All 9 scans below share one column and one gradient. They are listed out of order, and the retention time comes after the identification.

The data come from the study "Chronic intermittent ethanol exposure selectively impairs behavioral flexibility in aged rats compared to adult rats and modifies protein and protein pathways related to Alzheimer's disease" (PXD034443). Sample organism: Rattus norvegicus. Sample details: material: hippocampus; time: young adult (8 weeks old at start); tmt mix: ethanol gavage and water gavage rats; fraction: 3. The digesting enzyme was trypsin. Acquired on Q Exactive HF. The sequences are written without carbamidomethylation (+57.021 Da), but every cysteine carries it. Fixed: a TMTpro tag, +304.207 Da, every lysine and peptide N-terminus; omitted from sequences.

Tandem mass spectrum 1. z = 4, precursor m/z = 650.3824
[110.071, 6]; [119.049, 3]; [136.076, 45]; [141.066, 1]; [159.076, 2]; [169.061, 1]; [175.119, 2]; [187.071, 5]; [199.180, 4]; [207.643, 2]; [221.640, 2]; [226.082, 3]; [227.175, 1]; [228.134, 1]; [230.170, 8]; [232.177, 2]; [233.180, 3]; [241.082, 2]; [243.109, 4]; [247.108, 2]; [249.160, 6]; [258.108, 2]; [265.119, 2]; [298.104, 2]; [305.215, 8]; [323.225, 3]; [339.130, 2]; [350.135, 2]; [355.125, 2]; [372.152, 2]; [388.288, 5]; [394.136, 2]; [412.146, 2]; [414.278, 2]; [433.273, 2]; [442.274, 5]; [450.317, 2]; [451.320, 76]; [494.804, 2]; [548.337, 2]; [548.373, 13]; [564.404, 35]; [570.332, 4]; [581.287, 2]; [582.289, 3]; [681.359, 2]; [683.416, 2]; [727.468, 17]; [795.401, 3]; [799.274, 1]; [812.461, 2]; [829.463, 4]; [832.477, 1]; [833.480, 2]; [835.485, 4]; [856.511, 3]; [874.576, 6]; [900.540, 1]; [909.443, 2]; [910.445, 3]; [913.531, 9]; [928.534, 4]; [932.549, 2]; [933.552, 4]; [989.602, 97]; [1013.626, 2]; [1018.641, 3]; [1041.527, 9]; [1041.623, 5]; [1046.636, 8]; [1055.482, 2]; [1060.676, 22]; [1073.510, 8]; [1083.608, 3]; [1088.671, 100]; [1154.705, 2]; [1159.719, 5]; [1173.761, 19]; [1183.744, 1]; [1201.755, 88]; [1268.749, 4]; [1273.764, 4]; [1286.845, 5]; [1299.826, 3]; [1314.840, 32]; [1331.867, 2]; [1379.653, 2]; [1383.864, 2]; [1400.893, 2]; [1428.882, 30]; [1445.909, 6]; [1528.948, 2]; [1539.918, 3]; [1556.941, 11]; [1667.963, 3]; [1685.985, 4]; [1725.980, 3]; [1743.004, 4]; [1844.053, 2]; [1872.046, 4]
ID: HKDVIINQEGEYIK (confidence 99%)
Ions assigned:
ion	m/z
imm H	110.071
imm Y	136.076
int. EG-CO	159.076
int. EG-H2O	169.061
int. EG	187.071
int. II-CO	199.180
b_1++	221.640
int. II	227.175
int. IN	228.134
int. NQ	243.109
int. QE	258.108
cleaved tag	305.215
int. GEY	350.135
int. NQE	372.152
a_1	414.278
b_1	442.274
y_1	451.320
int. KD	548.337
y_2	564.404
y_3	727.468
y_4	856.511
b_2	874.576
y_5	913.531
b_3	989.602
a_4	1060.676
b_4	1088.671
a_5	1173.761
b_5-H2O	1183.744
b_5	1201.755
a_6	1286.845
b_6	1314.840
a_7	1400.893
b_7	1428.882
a_8	1528.948
b_8-NH3	1539.918
b_8	1556.941
b_9-H2O	1667.963
b_9	1685.985
b_10-NH3	1725.980
b_10	1743.004
a_11	1844.053
b_11	1872.046
tR = 59.3 min

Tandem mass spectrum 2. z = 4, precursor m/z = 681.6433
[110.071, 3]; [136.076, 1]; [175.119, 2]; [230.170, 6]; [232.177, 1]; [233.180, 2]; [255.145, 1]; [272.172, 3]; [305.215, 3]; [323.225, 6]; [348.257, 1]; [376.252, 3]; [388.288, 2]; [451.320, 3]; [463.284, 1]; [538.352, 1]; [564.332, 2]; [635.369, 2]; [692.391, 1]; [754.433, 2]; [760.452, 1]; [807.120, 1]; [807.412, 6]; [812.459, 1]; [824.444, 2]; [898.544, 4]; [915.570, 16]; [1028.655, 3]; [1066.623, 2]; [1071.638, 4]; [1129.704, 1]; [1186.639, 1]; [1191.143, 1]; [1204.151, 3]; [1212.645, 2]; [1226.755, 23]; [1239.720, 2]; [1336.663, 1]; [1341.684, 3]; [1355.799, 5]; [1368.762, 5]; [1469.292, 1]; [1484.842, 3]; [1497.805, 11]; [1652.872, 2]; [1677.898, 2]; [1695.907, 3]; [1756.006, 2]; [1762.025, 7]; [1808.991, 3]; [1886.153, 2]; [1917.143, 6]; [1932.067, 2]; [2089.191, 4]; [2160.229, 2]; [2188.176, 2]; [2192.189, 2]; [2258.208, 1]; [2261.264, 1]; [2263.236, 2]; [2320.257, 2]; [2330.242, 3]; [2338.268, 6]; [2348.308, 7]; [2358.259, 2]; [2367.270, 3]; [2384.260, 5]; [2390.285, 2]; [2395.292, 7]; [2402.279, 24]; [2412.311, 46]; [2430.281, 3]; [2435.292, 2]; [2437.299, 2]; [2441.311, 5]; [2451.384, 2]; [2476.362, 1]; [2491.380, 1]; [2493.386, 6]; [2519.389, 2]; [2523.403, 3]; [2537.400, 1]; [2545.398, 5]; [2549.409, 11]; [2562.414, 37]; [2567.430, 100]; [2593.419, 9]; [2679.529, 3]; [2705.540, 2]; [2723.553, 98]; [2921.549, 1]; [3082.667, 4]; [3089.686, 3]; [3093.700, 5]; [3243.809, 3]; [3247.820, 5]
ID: ASTAGDKEEPTLPNKPR (confidence 99%)
Ions assigned:
ion	m/z
y_1	175.119
y_2-NH3	255.145
y_2	272.172
cleaved tag	305.215
a_1	348.257
b_1	376.252
b_2	463.284
b_3	564.332
b_4	635.369
b_5	692.391
y_15+++	754.433
b_6	807.412
y_5-NH3	898.544
y_5	915.570
y_6	1028.655
y_7	1129.704
y_8	1226.755
b_7	1239.720
y_9	1355.799
b_8	1368.762
y_10	1484.842
b_9	1497.805
b_11-H2O	1677.898
b_11	1695.907
b_12	1808.991
y_11	1917.143
y_13	2089.191
y_14	2160.229
y_15	2261.264
y_16	2348.308
p	2723.553
tR = 49.4 min

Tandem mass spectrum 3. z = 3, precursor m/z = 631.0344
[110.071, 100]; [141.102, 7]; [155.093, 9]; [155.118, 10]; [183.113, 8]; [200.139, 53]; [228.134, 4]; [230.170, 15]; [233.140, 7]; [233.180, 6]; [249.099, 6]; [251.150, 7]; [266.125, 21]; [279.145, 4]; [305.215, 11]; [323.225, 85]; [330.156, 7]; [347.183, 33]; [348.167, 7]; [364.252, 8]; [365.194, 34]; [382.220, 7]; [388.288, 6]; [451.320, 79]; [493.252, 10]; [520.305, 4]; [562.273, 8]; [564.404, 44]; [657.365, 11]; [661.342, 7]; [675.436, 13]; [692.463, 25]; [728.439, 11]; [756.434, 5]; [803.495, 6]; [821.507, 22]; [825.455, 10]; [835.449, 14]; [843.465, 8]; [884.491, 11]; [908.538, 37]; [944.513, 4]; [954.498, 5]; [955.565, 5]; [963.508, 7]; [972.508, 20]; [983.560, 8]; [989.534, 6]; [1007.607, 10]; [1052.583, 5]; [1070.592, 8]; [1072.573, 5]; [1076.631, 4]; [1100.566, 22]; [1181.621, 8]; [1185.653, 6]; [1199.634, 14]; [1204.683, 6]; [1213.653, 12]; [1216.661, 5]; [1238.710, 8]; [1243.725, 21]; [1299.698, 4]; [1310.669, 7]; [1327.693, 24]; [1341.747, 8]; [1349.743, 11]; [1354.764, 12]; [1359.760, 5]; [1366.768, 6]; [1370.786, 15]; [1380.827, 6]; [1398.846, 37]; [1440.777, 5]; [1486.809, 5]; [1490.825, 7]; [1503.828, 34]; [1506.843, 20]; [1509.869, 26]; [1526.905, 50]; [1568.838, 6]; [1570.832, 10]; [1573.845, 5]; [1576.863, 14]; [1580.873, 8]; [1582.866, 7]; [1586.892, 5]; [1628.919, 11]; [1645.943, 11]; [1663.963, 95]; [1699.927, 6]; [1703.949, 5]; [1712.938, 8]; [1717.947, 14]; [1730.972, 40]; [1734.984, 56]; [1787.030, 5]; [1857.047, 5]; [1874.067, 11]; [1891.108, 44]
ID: NIHQSVSEQIK (confidence 99%)
Ions assigned:
ion	m/z
imm H	110.071
cleaved tag	305.215
y_1	451.320
y_2	564.404
y_3-NH3	675.436
y_3	692.463
y_4-H2O	803.495
y_4	821.507
b_5	884.491
y_5	908.538
a_6	955.565
b_6	983.560
y_6	1007.607
b_7-H2O	1052.583
b_7	1070.592
y_7-H2O	1076.631
b_8-H2O	1181.621
b_8	1199.634
y_8-H2O	1204.683
a_9	1299.698
b_9-NH3	1310.669
b_9	1327.693
y_9-H2O	1341.747
y_9	1359.760
b_10	1440.777
tR = 34.0 min

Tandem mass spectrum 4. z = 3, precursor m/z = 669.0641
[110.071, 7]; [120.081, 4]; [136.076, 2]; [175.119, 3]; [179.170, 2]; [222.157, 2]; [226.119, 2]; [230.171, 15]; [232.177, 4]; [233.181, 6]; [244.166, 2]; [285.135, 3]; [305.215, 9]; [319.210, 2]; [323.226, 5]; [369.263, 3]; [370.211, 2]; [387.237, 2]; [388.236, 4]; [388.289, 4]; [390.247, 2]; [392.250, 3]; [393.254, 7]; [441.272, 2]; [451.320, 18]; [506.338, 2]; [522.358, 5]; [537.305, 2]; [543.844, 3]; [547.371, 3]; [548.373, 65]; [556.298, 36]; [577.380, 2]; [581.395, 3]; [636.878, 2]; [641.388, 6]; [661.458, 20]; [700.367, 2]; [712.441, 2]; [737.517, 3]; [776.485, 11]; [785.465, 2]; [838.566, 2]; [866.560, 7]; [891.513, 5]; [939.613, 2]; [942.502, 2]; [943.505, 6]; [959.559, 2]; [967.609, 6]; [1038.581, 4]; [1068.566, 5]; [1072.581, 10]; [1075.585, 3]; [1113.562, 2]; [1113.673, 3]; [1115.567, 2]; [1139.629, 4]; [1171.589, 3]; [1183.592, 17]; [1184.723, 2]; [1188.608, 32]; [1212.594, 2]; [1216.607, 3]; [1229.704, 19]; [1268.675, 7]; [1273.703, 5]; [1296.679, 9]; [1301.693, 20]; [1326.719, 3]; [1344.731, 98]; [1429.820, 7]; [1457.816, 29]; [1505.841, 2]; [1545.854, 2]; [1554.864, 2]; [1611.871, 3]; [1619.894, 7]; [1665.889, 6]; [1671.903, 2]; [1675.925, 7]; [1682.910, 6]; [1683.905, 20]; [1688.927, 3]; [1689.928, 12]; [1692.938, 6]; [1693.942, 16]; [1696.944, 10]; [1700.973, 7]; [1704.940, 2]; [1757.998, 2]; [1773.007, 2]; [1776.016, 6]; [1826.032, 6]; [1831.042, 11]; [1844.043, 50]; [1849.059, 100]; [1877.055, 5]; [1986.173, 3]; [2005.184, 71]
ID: KETFDDLPK (confidence 99%)
Ions assigned:
ion	m/z
imm F	120.081
cleaved tag	305.215
b_1++	369.263
y_1	451.320
y_2	548.373
y_3	661.458
b_1	737.517
y_4	776.485
a_2	838.566
b_2	866.560
y_5	891.513
a_3	939.613
b_3	967.609
y_6	1038.581
y_7	1139.629
b_5	1229.704
y_8	1268.675
b_6-H2O	1326.719
b_6	1344.731
a_7	1429.820
b_7	1457.816
b_8	1554.864
p	2005.184
tR = 65.8 min

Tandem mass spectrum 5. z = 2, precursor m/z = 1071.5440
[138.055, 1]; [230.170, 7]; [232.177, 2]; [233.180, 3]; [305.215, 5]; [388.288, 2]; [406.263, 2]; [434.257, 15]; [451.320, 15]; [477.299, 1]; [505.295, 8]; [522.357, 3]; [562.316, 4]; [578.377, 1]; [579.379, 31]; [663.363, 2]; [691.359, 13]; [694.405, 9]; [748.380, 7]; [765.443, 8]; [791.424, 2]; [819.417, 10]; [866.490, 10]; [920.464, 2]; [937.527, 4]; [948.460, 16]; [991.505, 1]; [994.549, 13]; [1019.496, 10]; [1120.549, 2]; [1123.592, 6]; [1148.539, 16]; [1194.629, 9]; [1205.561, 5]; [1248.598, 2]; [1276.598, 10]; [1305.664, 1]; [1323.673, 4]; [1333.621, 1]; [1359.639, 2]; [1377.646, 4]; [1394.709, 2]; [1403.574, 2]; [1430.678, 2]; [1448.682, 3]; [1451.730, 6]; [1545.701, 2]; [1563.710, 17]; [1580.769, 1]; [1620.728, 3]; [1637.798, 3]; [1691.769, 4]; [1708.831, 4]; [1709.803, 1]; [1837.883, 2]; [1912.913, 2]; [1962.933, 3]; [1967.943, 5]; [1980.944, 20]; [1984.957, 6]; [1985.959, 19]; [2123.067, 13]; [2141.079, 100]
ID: EAGEGAEAEGATADGAK (confidence 99%)
Ions assigned:
ion	m/z
cleaved tag	305.215
a_1	406.263
b_1	434.257
y_1	451.320
a_2	477.299
b_2	505.295
y_2	522.357
b_3	562.316
y_3	579.379
a_4	663.363
b_4	691.359
y_4	694.405
b_5	748.380
y_5	765.443
a_6	791.424
b_6	819.417
y_6	866.490
a_7	920.464
y_7	937.527
b_7	948.460
a_8	991.505
y_8	994.549
b_8	1019.496
a_9	1120.549
y_9	1123.592
b_9	1148.539
y_10	1194.629
b_10	1205.561
a_11	1248.598
b_11	1276.598
y_11-H2O	1305.664
y_11	1323.673
b_12-H2O	1359.639
b_12	1377.646
y_12	1394.709
b_13-H2O	1430.678
b_13	1448.682
y_13	1451.730
b_14-H2O	1545.701
b_14	1563.710
y_14	1580.769
b_15	1620.728
y_15	1637.798
b_16	1691.769
y_16	1708.831
tR = 42.5 min

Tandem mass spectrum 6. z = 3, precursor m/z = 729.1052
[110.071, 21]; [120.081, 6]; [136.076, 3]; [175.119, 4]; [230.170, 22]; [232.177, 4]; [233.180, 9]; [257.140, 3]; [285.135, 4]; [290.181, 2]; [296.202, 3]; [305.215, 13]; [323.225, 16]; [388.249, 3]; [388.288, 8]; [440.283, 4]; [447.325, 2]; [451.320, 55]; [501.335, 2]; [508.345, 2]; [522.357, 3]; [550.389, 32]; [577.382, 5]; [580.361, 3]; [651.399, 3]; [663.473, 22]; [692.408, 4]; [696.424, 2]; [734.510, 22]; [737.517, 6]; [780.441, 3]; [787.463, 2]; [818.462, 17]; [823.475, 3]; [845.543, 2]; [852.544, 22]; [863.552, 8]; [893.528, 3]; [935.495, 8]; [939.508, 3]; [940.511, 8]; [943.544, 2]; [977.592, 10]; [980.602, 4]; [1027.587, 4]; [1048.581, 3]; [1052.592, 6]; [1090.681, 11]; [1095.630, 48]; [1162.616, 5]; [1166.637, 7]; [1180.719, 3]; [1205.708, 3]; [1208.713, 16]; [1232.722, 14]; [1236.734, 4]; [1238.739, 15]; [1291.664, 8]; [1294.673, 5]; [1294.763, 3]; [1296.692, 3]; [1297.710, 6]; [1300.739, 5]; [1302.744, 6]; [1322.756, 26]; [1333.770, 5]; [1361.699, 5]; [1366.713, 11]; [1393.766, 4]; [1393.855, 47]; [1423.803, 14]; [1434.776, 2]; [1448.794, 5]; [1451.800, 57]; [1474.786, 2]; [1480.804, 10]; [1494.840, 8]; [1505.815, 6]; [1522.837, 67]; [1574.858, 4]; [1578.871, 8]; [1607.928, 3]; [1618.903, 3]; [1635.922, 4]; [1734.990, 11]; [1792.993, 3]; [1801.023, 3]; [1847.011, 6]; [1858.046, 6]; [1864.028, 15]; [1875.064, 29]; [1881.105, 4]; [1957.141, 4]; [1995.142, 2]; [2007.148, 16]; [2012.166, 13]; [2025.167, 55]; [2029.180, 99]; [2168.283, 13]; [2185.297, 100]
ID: KDQDLNEALVK (confidence 99%)
Ions assigned:
ion	m/z
cleaved tag	305.215
y_1	451.320
y_2	550.389
y_3	663.473
y_4	734.510
b_1	737.517
b_9++	818.462
y_5-H2O	845.543
b_2	852.544
y_5	863.552
y_6	977.592
b_3	980.602
y_7	1090.681
b_4	1095.630
a_5	1180.719
y_8	1205.708
b_5	1208.713
a_6	1294.763
b_6	1322.756
y_9	1333.770
a_7	1423.803
b_7-NH3	1434.776
y_10	1448.794
b_7	1451.800
a_8	1494.840
b_8-NH3	1505.815
b_8	1522.837
a_9	1607.928
b_9-NH3	1618.903
b_9	1635.922
b_10	1734.990
p	2185.297
tR = 64.1 min

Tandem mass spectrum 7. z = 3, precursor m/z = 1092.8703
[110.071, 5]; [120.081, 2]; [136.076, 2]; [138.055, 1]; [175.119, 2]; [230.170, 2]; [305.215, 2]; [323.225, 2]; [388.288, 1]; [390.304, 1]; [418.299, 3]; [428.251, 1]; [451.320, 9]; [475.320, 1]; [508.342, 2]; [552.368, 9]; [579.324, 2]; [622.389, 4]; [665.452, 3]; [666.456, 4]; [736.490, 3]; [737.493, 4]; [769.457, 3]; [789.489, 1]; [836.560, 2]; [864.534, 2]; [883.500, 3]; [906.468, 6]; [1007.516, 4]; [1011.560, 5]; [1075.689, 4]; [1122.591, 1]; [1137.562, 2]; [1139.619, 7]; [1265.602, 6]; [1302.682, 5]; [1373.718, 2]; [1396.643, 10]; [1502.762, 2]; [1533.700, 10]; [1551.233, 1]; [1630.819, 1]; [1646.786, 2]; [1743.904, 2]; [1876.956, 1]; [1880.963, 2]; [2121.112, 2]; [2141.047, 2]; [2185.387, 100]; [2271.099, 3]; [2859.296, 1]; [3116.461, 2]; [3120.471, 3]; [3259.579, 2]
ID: IGFFNQQYAEQLHMEETPTEYLQR (confidence 99%)
Ions assigned:
ion	m/z
imm H	110.071
imm F	120.081
imm Y	136.076
y_1	175.119
cleaved tag	305.215
a_1	390.304
b_1	418.299
b_2	475.320
y_4	579.324
b_3	622.389
b_4	769.457
b_5	883.500
y_7	906.468
y_8	1007.516
b_6	1011.560
b_7-NH3	1122.591
b_7	1139.619
y_10	1265.602
b_8	1302.682
b_9	1373.718
y_11	1396.643
b_10	1502.762
y_12	1533.700
b_11	1630.819
y_13	1646.786
b_12	1743.904
b_13	1880.963
b_15	2141.047
y_23	2859.296
tR = 94.4 min

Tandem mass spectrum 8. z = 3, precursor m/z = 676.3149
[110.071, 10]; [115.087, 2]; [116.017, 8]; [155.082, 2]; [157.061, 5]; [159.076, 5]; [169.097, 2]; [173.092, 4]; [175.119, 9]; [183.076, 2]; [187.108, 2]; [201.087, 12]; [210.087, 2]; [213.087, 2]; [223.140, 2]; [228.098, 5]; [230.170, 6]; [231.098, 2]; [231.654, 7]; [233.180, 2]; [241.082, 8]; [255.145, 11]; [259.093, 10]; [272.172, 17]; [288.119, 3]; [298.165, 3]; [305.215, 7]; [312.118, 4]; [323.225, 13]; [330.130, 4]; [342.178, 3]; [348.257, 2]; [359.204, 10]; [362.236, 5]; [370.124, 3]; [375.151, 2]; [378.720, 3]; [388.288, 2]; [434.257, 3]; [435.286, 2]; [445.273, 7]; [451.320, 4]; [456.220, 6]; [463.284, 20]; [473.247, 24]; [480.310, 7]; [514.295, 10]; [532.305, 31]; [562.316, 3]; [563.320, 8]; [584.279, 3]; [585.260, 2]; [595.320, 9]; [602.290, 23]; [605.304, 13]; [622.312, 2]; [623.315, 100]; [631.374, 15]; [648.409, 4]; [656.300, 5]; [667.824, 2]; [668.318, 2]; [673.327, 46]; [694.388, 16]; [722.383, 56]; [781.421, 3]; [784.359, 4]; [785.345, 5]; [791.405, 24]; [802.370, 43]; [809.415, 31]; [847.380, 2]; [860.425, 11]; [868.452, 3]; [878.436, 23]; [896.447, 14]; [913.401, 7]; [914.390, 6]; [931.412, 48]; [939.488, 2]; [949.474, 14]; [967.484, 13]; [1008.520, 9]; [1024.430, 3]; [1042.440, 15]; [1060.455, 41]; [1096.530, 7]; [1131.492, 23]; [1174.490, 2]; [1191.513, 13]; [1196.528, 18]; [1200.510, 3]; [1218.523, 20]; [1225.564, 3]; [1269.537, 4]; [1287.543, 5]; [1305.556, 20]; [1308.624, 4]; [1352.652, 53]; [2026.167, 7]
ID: GTCVSSAEEEAENSPR (confidence 99%)
Ions assigned:
ion	m/z
int. SA	159.076
int. VS-H2O	169.097
int. AE-CO	173.092
y_1	175.119
int. AE-H2O	183.076
int. VS	187.108
int. AE	201.087
int. EE-CO	231.098
int. EE-H2O	241.082
y_2-NH3	255.145
int. EE	259.093
y_2	272.172
int. SAE	288.119
cleaved tag	305.215
int. AEE-H2O	312.118
int. AEE	330.130
y_3-NH3	342.178
y_3	359.204
b_1	362.236
int. SSAE	375.151
a_2	435.286
b_2-H2O	445.273
y_4-NH3	456.220
b_2	463.284
y_4	473.247
y_5-H2O	584.279
y_5-NH3	585.260
a_3	595.320
y_5	602.290
b_3-H2O	605.304
b_3	623.315
y_6-NH3	656.300
y_6	673.327
a_4	694.388
b_4	722.383
a_5	781.421
y_7-H2O	784.359
y_7-NH3	785.345
b_5-H2O	791.405
y_7	802.370
b_5	809.415
a_6	868.452
b_6-H2O	878.436
b_6	896.447
y_8-H2O	913.401
y_8-NH3	914.390
y_8	931.412
a_7	939.488
b_7-H2O	949.474
b_7	967.484
y_9-H2O	1042.440
y_9	1060.455
b_8	1096.530
y_10	1131.492
y_11-H2O	1200.510
y_11	1218.523
b_9	1225.564
y_12-H2O	1287.543
y_12	1305.556
tR = 42.8 min

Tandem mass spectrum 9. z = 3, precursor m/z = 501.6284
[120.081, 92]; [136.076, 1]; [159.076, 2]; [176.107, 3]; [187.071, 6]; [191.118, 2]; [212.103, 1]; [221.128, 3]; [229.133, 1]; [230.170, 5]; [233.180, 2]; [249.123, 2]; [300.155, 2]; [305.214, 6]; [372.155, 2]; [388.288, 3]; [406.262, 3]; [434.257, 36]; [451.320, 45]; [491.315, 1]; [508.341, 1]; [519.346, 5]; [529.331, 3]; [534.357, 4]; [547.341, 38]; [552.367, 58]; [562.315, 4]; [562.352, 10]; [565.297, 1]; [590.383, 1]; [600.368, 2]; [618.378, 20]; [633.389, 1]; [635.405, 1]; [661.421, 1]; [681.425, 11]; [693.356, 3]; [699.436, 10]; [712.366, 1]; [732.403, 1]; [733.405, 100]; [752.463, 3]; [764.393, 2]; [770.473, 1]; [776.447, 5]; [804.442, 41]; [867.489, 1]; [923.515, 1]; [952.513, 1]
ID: EIADAFTK (confidence 99%)
Ions assigned:
ion	m/z
imm F	120.081
int. AD-CO	159.076
int. AD	187.071
int. FT-CO	221.128
int. FT	249.123
int. IAD	300.155
cleaved tag	305.214
a_1	406.262
b_1	434.257
y_1	451.320
a_2	519.346
b_2-H2O	529.331
y_2-H2O	534.357
b_2	547.341
y_2	552.367
a_3	590.383
b_3-H2O	600.368
b_3	618.378
y_3-H2O	681.425
y_3	699.436
b_4	733.405
y_4-H2O	752.463
y_4	770.473
a_5	776.447
b_5	804.442
y_5-H2O	867.489
tR = 74.8 min